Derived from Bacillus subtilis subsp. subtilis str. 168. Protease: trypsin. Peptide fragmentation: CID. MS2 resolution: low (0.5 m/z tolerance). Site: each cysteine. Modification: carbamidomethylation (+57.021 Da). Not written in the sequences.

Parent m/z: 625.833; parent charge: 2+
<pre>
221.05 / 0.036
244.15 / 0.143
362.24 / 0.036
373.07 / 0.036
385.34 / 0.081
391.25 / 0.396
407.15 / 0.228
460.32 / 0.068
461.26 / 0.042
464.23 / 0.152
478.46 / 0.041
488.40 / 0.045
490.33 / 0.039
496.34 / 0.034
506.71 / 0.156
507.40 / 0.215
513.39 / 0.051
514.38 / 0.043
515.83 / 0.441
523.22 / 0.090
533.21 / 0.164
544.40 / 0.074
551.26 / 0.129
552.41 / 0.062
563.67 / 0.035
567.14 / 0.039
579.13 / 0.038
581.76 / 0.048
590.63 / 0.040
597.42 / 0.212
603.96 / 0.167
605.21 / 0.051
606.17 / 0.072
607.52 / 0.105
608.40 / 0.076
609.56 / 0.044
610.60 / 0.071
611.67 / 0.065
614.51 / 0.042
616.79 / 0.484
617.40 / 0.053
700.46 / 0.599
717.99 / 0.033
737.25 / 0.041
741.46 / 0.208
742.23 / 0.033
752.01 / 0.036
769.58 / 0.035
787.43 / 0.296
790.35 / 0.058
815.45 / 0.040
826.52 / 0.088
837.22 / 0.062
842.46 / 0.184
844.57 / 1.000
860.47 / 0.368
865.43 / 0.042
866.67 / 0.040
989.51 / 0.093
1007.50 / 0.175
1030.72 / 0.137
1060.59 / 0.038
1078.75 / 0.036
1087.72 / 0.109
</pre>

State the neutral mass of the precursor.
Result 1249.651 Da; calc: (m/z − 1.00728) × 2.

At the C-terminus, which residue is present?
Lysine, symbol K.

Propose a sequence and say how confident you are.
YGWGSPLVFPK (confidence 0.99)

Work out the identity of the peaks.
ion	m/z
y2+	244.15
y3+	391.25
y4+	490.33
y6+	700.46
y7+	787.43
y8+	844.57
y9+	1030.72
y9++	515.83
y10+	1087.72
y10++	544.40
b2+	221.05
b3+	407.15
b4+	464.23
b5+	551.26
b8+	860.47
b9+	1007.50
y7-H2O+	769.58
y7-H2O++	385.34
y8-H2O+	826.52
b5-H2O+	533.21
b8-H2O+	842.46
b9-H2O+	989.51
a5+	523.22
p-H2O++	616.79
b5+ isotope	552.41

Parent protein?
Probable NADH-dependent butanol dehydrogenase 1 (yugJ, O05239), residues 161 to 171.